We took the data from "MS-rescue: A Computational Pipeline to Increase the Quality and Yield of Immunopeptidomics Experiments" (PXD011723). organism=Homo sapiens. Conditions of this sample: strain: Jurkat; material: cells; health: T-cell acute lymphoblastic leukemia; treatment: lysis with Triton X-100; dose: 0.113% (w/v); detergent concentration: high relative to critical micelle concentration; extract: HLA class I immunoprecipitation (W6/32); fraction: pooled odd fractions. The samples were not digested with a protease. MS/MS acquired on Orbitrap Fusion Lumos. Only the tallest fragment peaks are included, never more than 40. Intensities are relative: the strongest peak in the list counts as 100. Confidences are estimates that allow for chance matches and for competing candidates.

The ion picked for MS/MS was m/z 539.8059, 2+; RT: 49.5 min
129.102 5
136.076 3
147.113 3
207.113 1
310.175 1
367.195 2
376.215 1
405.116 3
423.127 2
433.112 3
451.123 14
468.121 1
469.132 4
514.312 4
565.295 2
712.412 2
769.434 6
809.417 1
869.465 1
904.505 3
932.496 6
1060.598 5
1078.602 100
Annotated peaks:
129.102,y1-H2O
136.076,immonium Y
147.113,y1
310.175,y2
367.195,y3
376.215,b7-H2O++
514.312,b4
565.295,y5
712.412,b6
769.434,b7
809.417,y7
904.505,a8
932.496,b8
1078.602,precursor
Top candidate: RLPFPTGYK
Conf.: 99%
Runners-up: n/a
Monoisotopic mass: 1077.5971 Da; Intensity explained: 81%; Backbone bonds with an ion: 5 of 8; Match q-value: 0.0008; Protein's organism: Homo sapiens; Order taken from the database: R1-L2, P3-F4, P5-T6